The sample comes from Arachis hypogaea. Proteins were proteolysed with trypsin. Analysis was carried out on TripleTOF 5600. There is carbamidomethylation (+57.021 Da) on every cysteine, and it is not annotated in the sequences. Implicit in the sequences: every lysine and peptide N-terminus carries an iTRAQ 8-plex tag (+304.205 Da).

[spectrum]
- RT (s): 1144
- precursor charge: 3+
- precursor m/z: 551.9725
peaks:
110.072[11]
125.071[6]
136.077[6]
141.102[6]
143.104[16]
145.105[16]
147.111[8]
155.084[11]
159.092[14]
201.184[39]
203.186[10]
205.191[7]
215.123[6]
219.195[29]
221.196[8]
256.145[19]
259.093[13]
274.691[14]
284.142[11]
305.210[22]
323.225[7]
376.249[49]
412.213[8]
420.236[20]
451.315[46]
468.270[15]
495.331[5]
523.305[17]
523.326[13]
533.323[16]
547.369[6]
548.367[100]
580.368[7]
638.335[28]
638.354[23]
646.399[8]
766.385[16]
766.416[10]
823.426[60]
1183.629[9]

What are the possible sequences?
AFDQGPWPK, 0.99

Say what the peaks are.
int GP at 155.084; W immonium at 159.092; int PW-CO at 256.145; y2²⁺ at 274.691; int PW at 284.142; b1 at 376.249; y1 at 451.315; a2 at 495.331; b2 at 523.326; y2 at 548.367; b3 at 638.354; b4 at 766.416; b5 at 823.426

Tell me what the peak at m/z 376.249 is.
m/z 376.249 is identified as b1, representing the first residue (A), charge 1+.

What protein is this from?
aldehyde dehydrogenase (NAD(+)) (Ahy_B03g062736, A0A444ZVP7), residues 133 to 141; number of other genes with the same peptide: 2.